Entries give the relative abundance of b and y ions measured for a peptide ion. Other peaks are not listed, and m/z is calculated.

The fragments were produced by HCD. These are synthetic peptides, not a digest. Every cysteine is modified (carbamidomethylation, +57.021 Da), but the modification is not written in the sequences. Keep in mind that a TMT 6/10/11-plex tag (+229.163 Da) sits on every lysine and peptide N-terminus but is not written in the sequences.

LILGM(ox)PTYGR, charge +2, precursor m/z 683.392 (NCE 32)
175.12 380 y1
232.14 50 y2
343.25 999 b1
395.20 100 y3
456.34 689 b2
569.42 430 b3
593.30 280 y5
626.44 330 b4
740.34 20 y6
773.48 330 b5
797.36 150 y7
910.45 200 y8
971.58 60 b7
1023.53 280 y9
1134.64 40 b8
1191.66 70 b9

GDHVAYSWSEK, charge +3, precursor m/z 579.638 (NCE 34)
270.14 549 b3(2+)
319.68 689 b4(2+)
355.20 999 b5(2+)
376.28 310 y1
389.72 20 y4(2+)
402.22 180 b2
436.73 180 b6(2+)
480.24 140 b7(2+)
505.32 280 y2
539.28 879 b3
592.35 849 y3
638.35 190 b4
709.38 210 b5
778.43 350 y4
865.46 390 y5
872.45 60 b6
959.48 70 b7
1028.53 190 y6
1099.56 120 y7

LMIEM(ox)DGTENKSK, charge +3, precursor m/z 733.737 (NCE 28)
343.25 224 b1
376.28 82 y1
410.79 41 y3(2+)
463.31 82 y2
467.81 204 y4(2+)
474.29 122 b2
532.33 61 y5(2+)
582.85 41 y6(2+)
587.38 102 b3
611.36 999 y7(2+)
668.88 61 y8(2+)
716.42 102 b4
742.39 61 y9(2+)
806.92 41 y10(2+)
863.46 61 b5
868.95 41 b11(2+)
928.98 82 y12(2+)
978.48 102 b6

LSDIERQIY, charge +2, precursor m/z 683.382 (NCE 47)
182.08 60 y1
295.17 10 y2
343.25 110 b1
430.29 70 b2
472.27 70 b6(2+)
545.31 999 b3
579.32 80 y4
658.40 230 b4
708.37 10 y5
787.44 140 b5
821.45 110 y6
936.48 10 y7
943.54 20 b6
1023.51 20 y8